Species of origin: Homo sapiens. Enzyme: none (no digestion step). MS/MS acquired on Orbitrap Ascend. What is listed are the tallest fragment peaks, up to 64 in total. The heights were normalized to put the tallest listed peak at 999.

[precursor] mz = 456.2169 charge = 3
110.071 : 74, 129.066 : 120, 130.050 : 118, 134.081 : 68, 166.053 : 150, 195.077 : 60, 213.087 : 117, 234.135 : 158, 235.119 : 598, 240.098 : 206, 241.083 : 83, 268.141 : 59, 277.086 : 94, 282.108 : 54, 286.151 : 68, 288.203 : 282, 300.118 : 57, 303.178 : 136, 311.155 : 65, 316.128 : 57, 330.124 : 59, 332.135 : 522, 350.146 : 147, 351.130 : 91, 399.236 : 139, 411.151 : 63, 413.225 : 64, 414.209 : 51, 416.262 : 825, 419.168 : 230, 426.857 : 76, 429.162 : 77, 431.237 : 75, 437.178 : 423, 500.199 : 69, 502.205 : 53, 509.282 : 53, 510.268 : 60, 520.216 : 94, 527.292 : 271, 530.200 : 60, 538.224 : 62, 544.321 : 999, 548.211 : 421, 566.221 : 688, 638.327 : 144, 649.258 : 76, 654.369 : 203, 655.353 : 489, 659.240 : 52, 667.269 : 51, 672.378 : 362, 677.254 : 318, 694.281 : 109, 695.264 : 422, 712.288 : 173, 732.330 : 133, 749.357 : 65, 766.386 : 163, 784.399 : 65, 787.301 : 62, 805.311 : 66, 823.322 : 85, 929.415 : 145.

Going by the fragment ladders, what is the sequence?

Precursor m/z 456.2169, charge 3+, neutral mass 1365.629 Da.

y series read C-terminus first; origin at water plus a proton (19.018):
y2 288.203: +269.185 = a gap, perhaps L/I + R
y3 416.262: +128.059 = Q
y4 544.321: +128.059 = Q
y5 672.378: +128.057 = Q
What is left from the last y ion to MH+: 694.26 = unidentified residues

Here is the b series, read from the N-terminus and starting from a proton (1.007):
b2 235.119: +234.112 = a gap, perhaps A + Y, or F + S, or H + P
b3 350.146: +115.027 = D
b4 437.178: +87.032 = S
b5 566.221: +129.043 = E
b6 695.264: +129.043 = E
b7 823.322: +128.058 = Q

Partial sequence: [234.112]DSEEQQQ[269.185].

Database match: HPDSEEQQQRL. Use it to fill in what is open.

234.112 = HP (calculated 234.112)
269.185 = RL (calculated 269.185)
The whole peptide comes to 1365.627 Da, against 1365.629 measured.

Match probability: 0.99
Peak labels:
y4 544.321
y3 416.262
b5 566.221
b2 235.119
b3-H2O 332.135
y5-NH3 655.353
b4 437.178
b6 695.264
b5-H2O 548.211
y5 672.378
b6-H2O 677.254
y2 288.203
y4-NH3 527.292
b4-H2O 419.168
b3 350.146
y3-NH3 399.236
internal PD 213.087
b7 823.322
internal PDSE 429.162
immonium H 110.071
b7-H2O 805.311
y6-NH3 784.399
internal QQR 413.225
a5 538.224
internal PDS 300.118
internal PDS-H2O 282.108
a6 667.269